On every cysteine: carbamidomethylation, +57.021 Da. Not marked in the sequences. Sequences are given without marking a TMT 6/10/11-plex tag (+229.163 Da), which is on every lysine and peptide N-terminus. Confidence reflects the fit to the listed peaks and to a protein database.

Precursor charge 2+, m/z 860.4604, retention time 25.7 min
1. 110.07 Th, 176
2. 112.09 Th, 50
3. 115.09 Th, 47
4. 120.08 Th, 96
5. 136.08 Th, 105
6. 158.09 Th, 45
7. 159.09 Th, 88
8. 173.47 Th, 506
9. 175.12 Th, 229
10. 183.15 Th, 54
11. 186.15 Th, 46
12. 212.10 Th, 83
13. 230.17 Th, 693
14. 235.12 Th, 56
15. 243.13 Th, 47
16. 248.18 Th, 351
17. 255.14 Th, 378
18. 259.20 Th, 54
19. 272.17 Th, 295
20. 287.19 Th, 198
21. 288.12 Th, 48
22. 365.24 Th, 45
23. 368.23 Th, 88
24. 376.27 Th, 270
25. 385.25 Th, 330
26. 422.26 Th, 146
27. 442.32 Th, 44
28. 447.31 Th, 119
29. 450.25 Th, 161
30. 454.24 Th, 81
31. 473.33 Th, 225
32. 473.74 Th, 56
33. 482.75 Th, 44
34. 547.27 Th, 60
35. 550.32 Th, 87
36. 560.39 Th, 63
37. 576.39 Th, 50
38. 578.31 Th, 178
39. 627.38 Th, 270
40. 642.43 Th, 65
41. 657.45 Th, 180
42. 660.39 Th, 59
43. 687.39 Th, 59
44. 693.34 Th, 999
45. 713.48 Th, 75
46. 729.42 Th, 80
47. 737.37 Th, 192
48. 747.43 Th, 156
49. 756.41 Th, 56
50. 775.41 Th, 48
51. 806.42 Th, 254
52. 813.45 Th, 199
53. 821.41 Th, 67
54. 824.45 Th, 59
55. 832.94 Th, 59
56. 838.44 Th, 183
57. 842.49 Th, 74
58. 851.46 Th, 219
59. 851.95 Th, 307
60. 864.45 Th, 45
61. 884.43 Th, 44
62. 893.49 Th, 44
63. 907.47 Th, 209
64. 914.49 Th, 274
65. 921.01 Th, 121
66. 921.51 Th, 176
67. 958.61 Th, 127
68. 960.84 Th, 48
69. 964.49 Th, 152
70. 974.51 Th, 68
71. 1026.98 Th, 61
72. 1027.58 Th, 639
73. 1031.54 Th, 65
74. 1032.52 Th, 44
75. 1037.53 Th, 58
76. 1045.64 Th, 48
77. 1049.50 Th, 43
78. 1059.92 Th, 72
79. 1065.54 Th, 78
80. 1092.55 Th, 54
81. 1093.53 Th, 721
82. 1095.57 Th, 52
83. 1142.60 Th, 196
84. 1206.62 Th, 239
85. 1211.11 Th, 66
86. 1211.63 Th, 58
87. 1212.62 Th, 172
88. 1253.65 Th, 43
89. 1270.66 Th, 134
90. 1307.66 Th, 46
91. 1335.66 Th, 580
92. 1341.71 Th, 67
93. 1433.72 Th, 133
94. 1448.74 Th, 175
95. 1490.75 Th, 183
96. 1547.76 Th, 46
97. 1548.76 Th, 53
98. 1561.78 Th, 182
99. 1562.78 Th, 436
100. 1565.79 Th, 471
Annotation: 112.09 [immonium R-NH3], 136.08 [immonium Y], 158.09 [y1-NH3], 175.12 [y1], 230.17 [tag ion], 243.13 [int EI], 255.14 [y2-NH3], 259.20 [a1], 272.17 [y2], 287.19 [b1], 288.12 [int TGE], 368.23 [y3-NH3], 385.25 [y3], 422.26 [a2], 450.25 [b2], 550.32 [a3], 578.31 [b3], 627.38 [y5], 693.34 [b4], 806.42 [b5], 813.45 [y7], 851.46 [p-H2O 2+], 851.95 [p-NH3 2+], 907.47 [b6], 914.49 [y8], 964.49 [b7], 1027.58 [y9], 1065.54 [a8], 1093.53 [b8], 1142.60 [y10], 1206.62 [b9], 1270.66 [y11], 1307.66 [a10], 1335.66 [b10], 1433.72 [y12], 1448.74 [b11]
Plausible peptides:
1. GYQDITGEIELPR (confident)
Modifications: only the fixed ones
Share of listed intensity explained: 56%
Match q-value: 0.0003
Protein's organism: Chaetomium thermophilum
Measured neutral mass: 1718.906 Da

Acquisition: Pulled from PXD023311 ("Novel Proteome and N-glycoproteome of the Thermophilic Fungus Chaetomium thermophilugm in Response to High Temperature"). This sample is of Thermochaetoides thermophila origin. Sample conditions: strain: CGMCC 3.17990; material: mycelium; medium: CCM medium; time: 3 days growth; temperature: 30, 50 and 55 °C mixed in one TMT set; fraction: 12. The protease used was trypsin. Precursors were fragmented using HCD; instrument: Q Exactive Plus.